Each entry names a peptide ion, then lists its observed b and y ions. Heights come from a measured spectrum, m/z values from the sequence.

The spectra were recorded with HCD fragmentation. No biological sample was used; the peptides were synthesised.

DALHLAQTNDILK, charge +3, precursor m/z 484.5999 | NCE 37
147.113	77	y1
187.071	32	b2
187.144	1	y3^2
219.111	2	b4^2
260.197	81	y2
275.653	3	b5^2
300.155	2	b3
311.171	4	b6^2
373.281	28	y3
375.201	1	b7^2
437.214	100	b4
482.746	1	b9^2
488.308	32	y4
550.298	67	b5
576.822	6	y10^2
602.351	37	y5
621.336	53	b6
703.398	39	y6
749.394	9	b7
831.457	3	y7
850.442	4	b8
902.494	11	y8
964.485	2	b9
1015.578	10	y9
1079.512	3	b10

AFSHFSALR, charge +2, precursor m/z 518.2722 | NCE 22
175.119	14	y1
219.113	12	b2
288.203	11	y2
306.145	6	b3
359.240	4	y3
365.703	47	y6^2
409.219	100	y7^2
443.204	16	b4
446.272	25	y4
482.754	19	y8^2
590.272	13	b5
593.341	38	y5
677.304	3	b6
730.399	11	y6
817.432	30	y7
861.425	7	b8

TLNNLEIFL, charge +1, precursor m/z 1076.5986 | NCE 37
215.139	100	b2
279.170	17	y2
329.182	49	b3
443.225	62	b4
556.309	55	b5
685.352	8	b6

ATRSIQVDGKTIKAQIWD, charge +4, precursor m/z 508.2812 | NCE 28
134.045	100	y1
173.092	3	b2
265.158	5	b5^2
320.124	28	y2
329.188	29	b6^2
329.193	29	b3
378.722	8	b7^2
416.225	4	b4
436.235	7	b8^2
529.309	38	b5
533.306	13	b15^3
571.000	44	b16^3
579.317	10	b11^2
580.327	21	y10^2
633.027	31	b17^3
635.859	15	b12^2
637.841	16	y11^2
653.693	9	y17^3
657.368	39	b6
687.375	20	y12^2
699.907	7	b13^2
751.404	7	y13^2
756.436	11	b7
760.399	5	y6
799.455	10	b15^2
855.997	7	b16^2
871.463	12	b8

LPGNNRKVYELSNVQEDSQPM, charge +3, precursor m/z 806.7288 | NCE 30
150.058	4	y1
211.144	1	b2
247.111	100	y2
268.166	1	b3
375.170	1	y3
382.208	1	b4
440.262	1	b8^2
521.793	1	b9^2
586.315	1	b10^2
642.857	1	b11^2
652.353	1	b6
686.373	1	b12^2
743.394	7	b13^2
780.448	1	b7
792.928	9	b14^2
856.958	7	b15^2
879.516	2	b8
921.479	4	b16^2
961.967	1	y16^2
978.992	6	b17^2
1022.508	5	b18^2
1042.579	1	b9
1086.538	12	b19^2
1171.622	2	b10
1284.706	1	b11
1371.738	1	b12
1485.781	1	b13
1584.849	1	b14

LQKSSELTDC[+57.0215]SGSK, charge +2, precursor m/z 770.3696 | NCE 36
147.113	18	y1
234.145	7	y2
242.150	61	b2
291.166	20	y3
378.198	31	y4
457.277	13	b4
538.229	60	y5
649.798	37	y12^2
653.256	51	y6
754.304	57	y7
867.388	51	y8
1083.462	49	y10
1170.494	100	y11
1298.589	45	y12

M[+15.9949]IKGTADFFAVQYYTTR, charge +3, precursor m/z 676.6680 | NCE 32
175.119	12	y1
261.127	4	b2
276.167	9	y2
367.181	5	b7^2
377.214	21	y3
389.222	2	b3
440.715	19	b8^2
465.738	2	y7^2
501.256	1	y8^2
514.250	20	b9^2
540.278	43	y4
549.768	15	b10^2
618.328	4	b6
703.341	90	y5
733.355	35	b7
831.400	100	y6
880.423	82	b8
930.468	48	y7
1001.505	34	y8
1027.492	8	b9
1098.529	16	b10
1148.573	5	y9
1197.597	4	b11